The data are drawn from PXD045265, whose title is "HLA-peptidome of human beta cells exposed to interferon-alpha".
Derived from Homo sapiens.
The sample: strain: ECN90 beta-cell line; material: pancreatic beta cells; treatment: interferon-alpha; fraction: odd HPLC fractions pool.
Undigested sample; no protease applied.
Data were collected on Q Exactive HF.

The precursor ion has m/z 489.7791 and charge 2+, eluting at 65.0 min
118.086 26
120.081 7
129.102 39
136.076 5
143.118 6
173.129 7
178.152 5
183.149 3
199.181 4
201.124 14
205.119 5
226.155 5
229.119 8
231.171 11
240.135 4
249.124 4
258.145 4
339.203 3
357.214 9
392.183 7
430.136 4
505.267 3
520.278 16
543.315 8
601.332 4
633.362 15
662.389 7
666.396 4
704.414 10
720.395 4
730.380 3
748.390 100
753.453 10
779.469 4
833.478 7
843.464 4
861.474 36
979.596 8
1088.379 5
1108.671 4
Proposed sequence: KEVYLDLV
ID confidence: very strong, 99%
Could also be: none
Monoisotopic mass: 977.5433 Da | Intensity explained: 65% | Bonds covered: 6 of 7 | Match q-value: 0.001 | Species: Homo sapiens | Observed mass: 977.544 Da
Matched peaks: y1 at 118.086, immonium Y at 136.076, internal-EV-CO at 201.124, internal-EV at 229.119, y2 at 231.171, b2-H2O at 240.135, b2 at 258.145, b3-H2O at 339.203, b3 at 357.214, internal-EVY at 392.183, internal-EVYL at 505.267, b4 at 520.278, b5 at 633.362, a6 at 720.395, b6-H2O at 730.380, b6 at 748.390, a7 at 833.478, b7-H2O at 843.464, b7 at 861.474